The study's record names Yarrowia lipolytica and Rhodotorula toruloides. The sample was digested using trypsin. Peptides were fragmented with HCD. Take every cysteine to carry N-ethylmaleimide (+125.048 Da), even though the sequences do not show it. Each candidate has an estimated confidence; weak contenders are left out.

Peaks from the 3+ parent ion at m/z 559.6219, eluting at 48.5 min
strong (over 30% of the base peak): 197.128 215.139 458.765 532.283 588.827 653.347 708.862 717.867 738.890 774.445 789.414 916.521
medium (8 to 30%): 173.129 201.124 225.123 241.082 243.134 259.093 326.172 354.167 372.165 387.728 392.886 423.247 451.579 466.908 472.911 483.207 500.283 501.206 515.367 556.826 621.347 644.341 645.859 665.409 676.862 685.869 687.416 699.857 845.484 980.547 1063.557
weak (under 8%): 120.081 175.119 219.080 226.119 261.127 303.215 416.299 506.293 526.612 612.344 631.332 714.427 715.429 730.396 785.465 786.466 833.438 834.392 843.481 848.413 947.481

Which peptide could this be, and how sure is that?
ELEEIM(ox)AASGDVIRK [0.99]

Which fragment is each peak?
* 303.215 = y2
* 416.299 = y3
* 515.367 = y4
* 687.416 = y6
* 774.445 = y7
* 387.728 = y7^2+
* 845.484 = y8
* 423.247 = y8^2+
* 916.521 = y9
* 458.765 = y9^2+
* 1063.557 = y10
* 532.283 = y10^2+
* 588.827 = y11^2+
* 653.347 = y12^2+
* 717.867 = y13^2+
* 243.134 = b2
* 500.283 = y10-CH4SO^2+
* 556.826 = y11-CH4SO^2+
* 621.347 = y12-CH4SO^2+
* 644.341 = y12-H2O^2+
* 685.869 = y13-CH4SO^2+
* 708.862 = y13-H2O^2+
* 225.123 = b2-H2O
* 354.167 = b3-H2O
* 483.207 = b4-H2O
* 215.139 = a2
* 219.080 = int(M(ox)A)
* 241.082 = int(EE-H2O)
* 259.093 = int(EE)
* 261.127 = int(IM(ox))

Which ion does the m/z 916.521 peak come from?
m/z 916.521 = y9; the last 9 residues (AASGDVIRK), charge 1+.